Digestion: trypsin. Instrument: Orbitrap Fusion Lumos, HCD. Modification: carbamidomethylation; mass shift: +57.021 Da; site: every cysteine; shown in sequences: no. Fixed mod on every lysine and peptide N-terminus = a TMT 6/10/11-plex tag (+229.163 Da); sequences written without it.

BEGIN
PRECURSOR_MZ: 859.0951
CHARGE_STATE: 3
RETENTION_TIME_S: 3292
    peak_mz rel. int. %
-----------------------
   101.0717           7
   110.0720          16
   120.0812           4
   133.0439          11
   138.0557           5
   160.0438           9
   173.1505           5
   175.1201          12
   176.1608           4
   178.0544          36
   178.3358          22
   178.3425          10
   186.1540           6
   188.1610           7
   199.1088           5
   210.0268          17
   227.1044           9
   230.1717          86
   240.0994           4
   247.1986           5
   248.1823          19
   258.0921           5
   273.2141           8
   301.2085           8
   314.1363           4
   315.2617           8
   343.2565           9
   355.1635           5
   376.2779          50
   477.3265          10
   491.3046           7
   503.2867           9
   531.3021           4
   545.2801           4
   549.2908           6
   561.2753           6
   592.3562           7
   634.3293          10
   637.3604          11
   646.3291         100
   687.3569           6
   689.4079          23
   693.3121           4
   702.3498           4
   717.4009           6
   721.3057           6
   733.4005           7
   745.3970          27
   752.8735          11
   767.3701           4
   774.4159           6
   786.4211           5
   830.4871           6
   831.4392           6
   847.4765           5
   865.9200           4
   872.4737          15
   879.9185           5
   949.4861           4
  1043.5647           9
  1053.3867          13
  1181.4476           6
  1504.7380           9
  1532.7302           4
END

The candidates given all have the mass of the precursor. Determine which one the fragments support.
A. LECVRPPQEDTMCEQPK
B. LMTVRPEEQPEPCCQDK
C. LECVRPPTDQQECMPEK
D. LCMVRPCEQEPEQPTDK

Option D, LCMVRPCEQEPEQPTDK.

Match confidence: confident, 99%
Labelled peaks: intact tag (230.17), y1 (376.28), y4 (689.41), b5-NH3 (872.47), imm(C(cam)) (133.04), b3 (634.33), b2 (503.29), y7 (1043.56), b1 (343.26), a10 (1504.74), a1 (315.26), y2 (491.30), imm(Q) (101.07), b4 (733.40), y3 (592.36), int(QEP) (355.16), b12++ (879.92), b9++ (702.35), b10 (1532.73), int(PTD) (314.14)